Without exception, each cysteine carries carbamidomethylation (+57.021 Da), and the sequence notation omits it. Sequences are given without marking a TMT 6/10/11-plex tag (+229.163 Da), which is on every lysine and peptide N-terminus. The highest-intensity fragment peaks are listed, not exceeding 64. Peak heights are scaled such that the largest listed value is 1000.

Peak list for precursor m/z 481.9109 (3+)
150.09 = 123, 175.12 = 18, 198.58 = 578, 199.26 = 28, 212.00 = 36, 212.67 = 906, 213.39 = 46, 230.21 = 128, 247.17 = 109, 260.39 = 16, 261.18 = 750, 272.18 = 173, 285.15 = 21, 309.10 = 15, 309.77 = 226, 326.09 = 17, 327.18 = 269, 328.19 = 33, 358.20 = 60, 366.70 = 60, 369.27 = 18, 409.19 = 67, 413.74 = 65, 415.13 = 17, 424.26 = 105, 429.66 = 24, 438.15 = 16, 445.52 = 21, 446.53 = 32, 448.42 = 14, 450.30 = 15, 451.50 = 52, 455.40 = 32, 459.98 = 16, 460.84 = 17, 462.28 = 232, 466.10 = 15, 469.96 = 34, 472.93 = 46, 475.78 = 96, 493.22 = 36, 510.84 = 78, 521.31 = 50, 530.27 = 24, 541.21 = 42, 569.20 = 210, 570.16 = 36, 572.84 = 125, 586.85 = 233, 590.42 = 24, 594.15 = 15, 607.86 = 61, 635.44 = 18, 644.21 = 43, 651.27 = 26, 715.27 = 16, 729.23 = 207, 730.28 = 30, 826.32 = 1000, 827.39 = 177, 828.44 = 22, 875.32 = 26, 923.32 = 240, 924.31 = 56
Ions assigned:
175.12: y1 +R
272.18: y2 +P
409.19: y3 +H
569.20: y4 +C
285.15: y4^2
729.23: y5 +C
826.32: y6 +P
413.74: y6^2
923.32: y7 +P
462.28: y7^2
510.84: y8^2 +P
327.18: b1 +P
424.26: b2 +P
212.67: b2^2
521.31: b3 +P
261.18: b3^2
309.77: b4^2 +P
358.20: b5^2 +P
875.32: b6 +C
586.85: b8^2 +CH
493.22: a3
475.78: p-H2O^3
570.16: y4+i
730.28: y5+i
827.39: y6+i
924.31: y7+i
Proposed peptide: PPPPPCCHPR (99%)
Chemical formula: C60[13C]4H99N18[15N]O15S2
Matched intensity: 73%
Backbone bonds with an ion: 9 of 9

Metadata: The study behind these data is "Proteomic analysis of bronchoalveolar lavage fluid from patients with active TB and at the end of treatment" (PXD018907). The sample analysed here came from Homo sapiens. The digesting enzyme was trypsin. Which instrument and fragmentation? Orbitrap Fusion Lumos and CID. Fragment masses are of low resolution, good to about 0.5 m/z.